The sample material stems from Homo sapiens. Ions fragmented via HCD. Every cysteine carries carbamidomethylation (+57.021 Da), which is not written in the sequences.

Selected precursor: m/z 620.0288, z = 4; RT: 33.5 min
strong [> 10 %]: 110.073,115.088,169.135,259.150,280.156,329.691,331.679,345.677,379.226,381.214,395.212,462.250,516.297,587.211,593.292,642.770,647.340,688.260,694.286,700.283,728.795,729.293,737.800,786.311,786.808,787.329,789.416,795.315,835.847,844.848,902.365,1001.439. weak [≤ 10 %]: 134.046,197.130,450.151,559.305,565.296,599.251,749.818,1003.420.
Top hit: GPVHAMPVVDSGNRQEDTHGSDGD
Confidence: strong
Other possibilities: none found
Monoisotopic mass: 2476.0673 Da; Share of listed intensity explained: 70%; From protein: PDCD10 and GCKIII kinases-associated protein 1 (PGCKA1, Q8IY42); Protein's organism: Homo sapiens; Measured neutral mass: 2476.086 Da
Assignments:
Imm-H	110.073
y1	134.046
internal-PV-CO	169.135
internal-PV	197.130
b7^2	345.677
b8^2	395.212
y5	450.151
b5	462.250
a6	565.296
y6	587.211
b6	593.292
y7	688.260
y13^2	694.286
y14-H2O^2	728.795
y14-NH3^2	729.293
y14^2	737.800
y15-H2O^2	786.311
y15-NH3^2	786.808
b8	789.416
y15^2	795.315
y16-H2O^2	835.847
y16^2	844.848